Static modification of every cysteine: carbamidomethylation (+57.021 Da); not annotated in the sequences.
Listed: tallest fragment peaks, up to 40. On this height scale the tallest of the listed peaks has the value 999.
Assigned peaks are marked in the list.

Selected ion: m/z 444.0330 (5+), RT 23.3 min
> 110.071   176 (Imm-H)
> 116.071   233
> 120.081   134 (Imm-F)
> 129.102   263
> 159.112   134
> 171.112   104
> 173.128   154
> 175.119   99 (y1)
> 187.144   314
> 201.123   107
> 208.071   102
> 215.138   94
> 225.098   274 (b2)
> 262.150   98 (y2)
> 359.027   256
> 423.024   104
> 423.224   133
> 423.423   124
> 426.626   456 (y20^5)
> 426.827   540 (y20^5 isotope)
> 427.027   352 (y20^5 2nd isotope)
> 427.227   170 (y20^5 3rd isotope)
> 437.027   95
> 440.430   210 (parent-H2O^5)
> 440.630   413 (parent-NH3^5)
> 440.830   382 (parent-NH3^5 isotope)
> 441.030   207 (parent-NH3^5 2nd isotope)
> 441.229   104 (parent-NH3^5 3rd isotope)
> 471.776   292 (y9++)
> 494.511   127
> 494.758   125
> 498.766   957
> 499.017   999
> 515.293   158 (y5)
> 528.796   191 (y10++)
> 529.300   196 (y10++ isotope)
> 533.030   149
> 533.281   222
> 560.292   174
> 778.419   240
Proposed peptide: SHSSSRRGFSANSARLPGVSR
Probability correct: 90%
Error: -1.5 ppm
Share of listed intensity explained: 46%
Bond coverage: 7 of 20
Neutral mass: 2215.129 Da
Residues the ladder does not order: S3-A11, S13-L16, P17-V19

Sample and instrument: Sampled organism(s): Homo sapiens. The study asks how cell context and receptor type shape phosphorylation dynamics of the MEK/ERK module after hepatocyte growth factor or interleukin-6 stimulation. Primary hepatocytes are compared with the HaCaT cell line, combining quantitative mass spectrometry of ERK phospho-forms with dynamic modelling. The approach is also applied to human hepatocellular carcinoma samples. Cleaved with trypsin. Fragmentation | HCD.